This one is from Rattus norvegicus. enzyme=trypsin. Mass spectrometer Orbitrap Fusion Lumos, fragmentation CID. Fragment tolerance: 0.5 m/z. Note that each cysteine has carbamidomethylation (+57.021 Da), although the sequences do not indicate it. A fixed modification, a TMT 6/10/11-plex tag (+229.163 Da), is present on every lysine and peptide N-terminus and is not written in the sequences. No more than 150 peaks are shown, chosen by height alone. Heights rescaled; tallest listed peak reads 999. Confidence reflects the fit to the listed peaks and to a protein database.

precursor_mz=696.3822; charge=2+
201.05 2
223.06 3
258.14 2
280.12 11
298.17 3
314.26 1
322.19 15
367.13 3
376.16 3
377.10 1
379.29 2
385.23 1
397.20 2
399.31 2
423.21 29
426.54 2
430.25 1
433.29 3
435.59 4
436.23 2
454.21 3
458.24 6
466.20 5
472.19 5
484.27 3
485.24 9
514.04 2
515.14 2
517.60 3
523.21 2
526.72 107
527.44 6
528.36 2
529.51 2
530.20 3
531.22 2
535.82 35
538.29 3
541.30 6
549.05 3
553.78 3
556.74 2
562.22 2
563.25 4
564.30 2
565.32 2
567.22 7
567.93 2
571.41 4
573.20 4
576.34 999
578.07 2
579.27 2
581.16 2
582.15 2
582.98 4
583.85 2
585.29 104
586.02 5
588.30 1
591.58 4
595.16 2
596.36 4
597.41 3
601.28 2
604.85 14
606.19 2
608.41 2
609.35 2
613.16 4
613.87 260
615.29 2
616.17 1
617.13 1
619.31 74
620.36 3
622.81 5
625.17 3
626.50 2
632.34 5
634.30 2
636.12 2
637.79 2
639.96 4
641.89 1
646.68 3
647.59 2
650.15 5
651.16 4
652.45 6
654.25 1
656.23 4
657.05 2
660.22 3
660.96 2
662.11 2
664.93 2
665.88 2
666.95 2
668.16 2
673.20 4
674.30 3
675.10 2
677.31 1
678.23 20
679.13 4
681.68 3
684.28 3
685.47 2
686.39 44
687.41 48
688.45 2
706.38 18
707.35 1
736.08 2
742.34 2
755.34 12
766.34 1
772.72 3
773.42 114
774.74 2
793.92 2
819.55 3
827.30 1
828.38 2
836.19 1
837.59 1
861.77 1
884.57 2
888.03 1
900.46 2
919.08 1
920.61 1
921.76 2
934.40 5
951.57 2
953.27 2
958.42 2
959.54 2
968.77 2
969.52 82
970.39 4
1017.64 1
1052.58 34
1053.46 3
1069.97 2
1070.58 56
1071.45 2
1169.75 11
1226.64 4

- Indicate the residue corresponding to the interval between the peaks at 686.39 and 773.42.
  Observed difference: 87.03. Matching residue: serine (S). Residue mass: 87.03.

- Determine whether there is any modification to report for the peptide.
  The answer is no.

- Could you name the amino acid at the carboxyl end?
  Phenylalanine, written F.

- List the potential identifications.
  DIDLSPVTVGF
Confidence in the match: confident, 99%
Also possible: none found

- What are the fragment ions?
  423.21 [y4]; 619.31 [y6]; 686.39 [b4]; 773.42 [b5]; 969.52 [b7]; 1070.58 [b8]; 1052.58 [b8-H2O]; 687.41 [precursor-H2O^2]; 620.36 [y6 iso1]; 970.39 [b7 iso1]; 1053.46 [b8-H2O iso1]; 1071.45 [b8 iso1]

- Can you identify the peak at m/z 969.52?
  The ion at m/z 969.52 is b7, corresponding to the first 7 residues (DIDLSPV), charge 1+.